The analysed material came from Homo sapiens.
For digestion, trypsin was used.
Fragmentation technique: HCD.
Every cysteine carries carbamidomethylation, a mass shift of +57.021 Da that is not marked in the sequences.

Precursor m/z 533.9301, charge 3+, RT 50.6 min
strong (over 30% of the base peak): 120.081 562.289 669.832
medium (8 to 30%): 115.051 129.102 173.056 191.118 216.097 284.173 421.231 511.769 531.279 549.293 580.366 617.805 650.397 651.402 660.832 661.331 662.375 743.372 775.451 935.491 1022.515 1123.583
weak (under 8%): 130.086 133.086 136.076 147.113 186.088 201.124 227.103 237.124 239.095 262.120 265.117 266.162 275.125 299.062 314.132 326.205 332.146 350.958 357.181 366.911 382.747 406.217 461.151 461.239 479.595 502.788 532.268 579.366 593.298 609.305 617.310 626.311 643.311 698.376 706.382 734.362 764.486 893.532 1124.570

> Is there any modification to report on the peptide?
Yes. Reportable: carbamylation on the N-terminus.

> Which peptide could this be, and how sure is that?
* (carb)-AFSQTSCLIQHHK, probability 0.99

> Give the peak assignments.
120.081 = immonium F; 669.832 = y11++; 562.289 = y9++; 743.372 = y12++; 617.805 = y10-NH3++; 284.173 = y2; 1022.515 = y8; 662.375 = y5; 1123.583 = y9; 935.491 = y7; 549.293 = y4; 115.051 = b1; 661.331 = y11-NH3++; 511.769 = y8++; 531.279 = y4-H2O; 421.231 = y3; 129.102 = y1-H2O; 216.097 = internal SQ; 660.832 = y11-H2O++; 775.451 = y6; 262.120 = b2; 147.113 = y1; 617.310 = y10-H2O++; 734.362 = y12-H2O++; 532.268 = y4-NH3; 266.162 = y2-H2O; 626.311 = y10++; 130.086 = y1-NH3; 275.125 = internal HH

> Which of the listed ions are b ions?
b1 and b2.

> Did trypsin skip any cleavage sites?
No, none.

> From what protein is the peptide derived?
Zinc finger protein 655 (ZNF655, Q8N720), residues 416 to 428.

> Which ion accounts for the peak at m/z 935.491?
You are looking at y7 at m/z 935.491, which corresponds to the last 7 residues (CLIQHHK), charge 1+.